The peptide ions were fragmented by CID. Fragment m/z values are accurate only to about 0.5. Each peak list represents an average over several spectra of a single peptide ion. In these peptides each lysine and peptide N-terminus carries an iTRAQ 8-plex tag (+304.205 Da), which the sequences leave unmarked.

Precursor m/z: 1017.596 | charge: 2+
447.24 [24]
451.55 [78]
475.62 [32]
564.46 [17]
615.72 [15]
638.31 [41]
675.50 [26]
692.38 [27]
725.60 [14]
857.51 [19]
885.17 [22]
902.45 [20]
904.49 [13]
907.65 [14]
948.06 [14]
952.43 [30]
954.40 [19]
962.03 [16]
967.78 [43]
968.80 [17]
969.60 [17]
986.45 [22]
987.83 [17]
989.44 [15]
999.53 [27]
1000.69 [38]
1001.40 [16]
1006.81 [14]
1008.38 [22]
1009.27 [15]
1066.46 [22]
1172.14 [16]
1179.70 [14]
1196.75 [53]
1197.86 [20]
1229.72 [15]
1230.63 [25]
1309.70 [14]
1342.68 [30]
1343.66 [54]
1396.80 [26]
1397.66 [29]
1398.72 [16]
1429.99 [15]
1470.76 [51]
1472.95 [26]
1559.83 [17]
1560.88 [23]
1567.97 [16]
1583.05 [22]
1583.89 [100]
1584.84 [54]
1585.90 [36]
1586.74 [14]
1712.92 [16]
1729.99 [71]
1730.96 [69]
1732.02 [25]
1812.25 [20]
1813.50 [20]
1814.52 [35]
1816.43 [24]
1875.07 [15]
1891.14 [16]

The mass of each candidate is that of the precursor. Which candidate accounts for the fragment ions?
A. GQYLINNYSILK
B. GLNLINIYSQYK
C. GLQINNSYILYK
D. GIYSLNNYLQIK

GIYSLNNYLQIK, labeled D. Series b and y, matched ions: 4 for A, 4 for B, 4 for C and 17 for D.

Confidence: 99%
Fragment annotation: [(447.24, "a2"), (451.55, "y1"), (564.46, "y2"), (638.31, "b3"), (675.50, "y3-NH3"), (692.38, "y3"), (725.60, "b4"), (952.43, "b6"), (1008.38, "precursor-H2O 2+"), (1066.46, "b7"), (1179.70, "y7-NH3"), (1196.75, "y7"), (1197.86, "y7 isotope"), (1229.72, "b8"), (1309.70, "y8"), (1342.68, "b9"), (1396.80, "y9"), (1470.76, "b10"), (1559.83, "y10"), (1583.89, "b11"), (1584.84, "b11 isotope")]